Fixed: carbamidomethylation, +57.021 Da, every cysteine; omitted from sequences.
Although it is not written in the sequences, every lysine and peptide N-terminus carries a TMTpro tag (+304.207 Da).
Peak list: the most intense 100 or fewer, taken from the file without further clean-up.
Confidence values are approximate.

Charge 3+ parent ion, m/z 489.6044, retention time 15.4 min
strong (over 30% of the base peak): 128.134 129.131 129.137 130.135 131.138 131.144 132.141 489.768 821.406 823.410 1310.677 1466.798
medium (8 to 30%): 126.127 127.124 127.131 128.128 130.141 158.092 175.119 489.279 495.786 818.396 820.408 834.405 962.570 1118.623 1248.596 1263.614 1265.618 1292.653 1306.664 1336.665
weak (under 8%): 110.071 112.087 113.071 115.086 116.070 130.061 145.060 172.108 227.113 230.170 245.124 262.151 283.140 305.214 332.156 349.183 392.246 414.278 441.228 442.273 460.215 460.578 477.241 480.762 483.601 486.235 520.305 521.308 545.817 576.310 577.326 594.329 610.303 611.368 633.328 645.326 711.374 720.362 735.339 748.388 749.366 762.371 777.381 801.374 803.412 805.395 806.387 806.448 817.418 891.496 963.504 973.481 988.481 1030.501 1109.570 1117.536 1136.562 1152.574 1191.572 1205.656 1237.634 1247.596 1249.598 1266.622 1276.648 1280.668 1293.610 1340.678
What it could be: {"SGR[Dimethyl]GGSGVQSSR": "85%", "another sequence or form": "15%"}
Share of listed intensity explained: 52%
From protein: Nuclear RNA export factor 1 (Nxf1, Q99JX7)
Taxon: Mus musculus
Observed mass: 1465.791 Da
Stretches of unproven order: G2-R3
What each peak is: 112.09 -> imm. R-NH3, 126.13 -> reporter ion, 127.12 -> reporter ion, 127.13 -> reporter ion, 128.13 -> reporter ion, 128.13 -> reporter ion, 129.13 -> reporter ion, 129.14 -> reporter ion, 130.14 -> reporter ion, 130.14 -> reporter ion, 131.14 -> reporter ion, 131.14 -> reporter ion, 132.14 -> reporter ion, 158.09 -> y1-NH3, 175.12 -> y1, 245.12 -> y2-NH3, 262.15 -> y2, 305.21 -> cleaved tag, 332.16 -> y3-NH3, 349.18 -> y3, 392.25 -> b1, 460.22 -> y4-NH3, 477.24 -> y4, 483.60 -> precursor-H2O^3, 495.79 -> b8^2, 576.31 -> y5, 594.33 -> b10-H2O^2, 633.33 -> y6, 720.36 -> y7, 777.38 -> y8, 834.41 -> y9, 891.50 -> b7, 1118.62 -> b9, 1205.66 -> b10, 1466.80 -> precursor

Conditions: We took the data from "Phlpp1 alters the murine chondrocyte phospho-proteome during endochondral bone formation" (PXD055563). Sample from Mus musculus. Sample details: material: chondrocytes; extract: total protein (unenriched); fraction: 05. Proteins were digested with trypsin. These spectra were measured on Orbitrap Fusion Lumos.